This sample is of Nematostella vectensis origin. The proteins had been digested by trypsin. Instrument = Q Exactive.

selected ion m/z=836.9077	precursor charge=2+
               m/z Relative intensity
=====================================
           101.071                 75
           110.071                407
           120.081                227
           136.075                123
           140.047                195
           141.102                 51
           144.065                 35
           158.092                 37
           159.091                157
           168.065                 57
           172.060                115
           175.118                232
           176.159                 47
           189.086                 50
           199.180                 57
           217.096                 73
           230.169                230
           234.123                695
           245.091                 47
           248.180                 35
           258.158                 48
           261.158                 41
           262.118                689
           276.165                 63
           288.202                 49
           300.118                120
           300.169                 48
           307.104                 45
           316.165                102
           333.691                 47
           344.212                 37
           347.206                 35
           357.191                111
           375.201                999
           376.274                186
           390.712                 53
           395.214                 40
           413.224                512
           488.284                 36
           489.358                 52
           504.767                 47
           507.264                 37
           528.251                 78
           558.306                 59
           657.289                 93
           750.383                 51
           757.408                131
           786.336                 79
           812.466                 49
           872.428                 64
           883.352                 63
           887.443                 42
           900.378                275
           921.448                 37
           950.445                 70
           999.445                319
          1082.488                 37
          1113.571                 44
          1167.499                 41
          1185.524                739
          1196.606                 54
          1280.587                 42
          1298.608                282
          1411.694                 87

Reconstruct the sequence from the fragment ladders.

A precursor at m/z 836.9077 with charge 2+ means a neutral mass of 1671.801 Da.

The y series is read from the C-terminus and starts from water plus a proton (19.018):
y1 175.118: +156.100 = R
y2 276.165: +101.047 = T
y3 413.224: +137.059 = H
y4 528.251: +115.027 = D
y5 657.289: +129.038 = E
y6 786.336: +129.047 = E
y7 900.378: +114.042 = N
y8 999.445: +99.067 = V
y9 1185.524: +186.079 = W
y10 1298.608: +113.084 = L/I
y11 1411.694: +113.086 = L/I
Between the last y ion and the whole peptide (MH+): 261.11 = a gap that fits F + N (order open)

b fragments, read from the N-terminus, starting with one proton (1.007):
b2 262.118: +261.111 = a gap that fits F + N (order open)
b3 375.201: +113.083 = L/I
b4 488.284: +113.083 = L/I

That gives <261.111>LLWVNEEDHTR; these steps do not settle the rest. L is written for L/I.

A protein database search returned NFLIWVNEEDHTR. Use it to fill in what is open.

Gap 261.111 -> NF (261.111)
Total: 1671.801 Da calculated, 1671.801 Da from the precursor.

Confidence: 99%
Fragment ions:
| m/z | ion |
|---|---|
| 375.201 | b3+ |
| 1185.524 | y9+ |
| 234.123 | a2+ |
| 262.118 | b2+ |
| 413.224 | y3+ |
| 110.071 | imm. H |
| 999.445 | y8+ |
| 1298.608 | y10+ |
| 900.378 | y7+ |
| 175.118 | y1+ |
| 120.081 | imm. F |
| 159.091 | imm. W |
| 357.191 | b3-H2O+ |
| 657.289 | y5+ |
| 1411.694 | y11+ |
| 786.336 | y6+ |
| 528.251 | y4+ |
| 276.165 | y2+ |
| 883.352 | y7-NH3+ |
| 300.169 | internal IW |
| 258.158 | y2-H2O+ |
| 245.091 | b2-NH3+ |
| 1280.587 | y10-H2O+ |
| 261.158 | internal FL |
| 395.214 | y3-H2O+ |
| 158.092 | y1-NH3+ |
| 488.284 | b4+ |
| 347.206 | a3+ |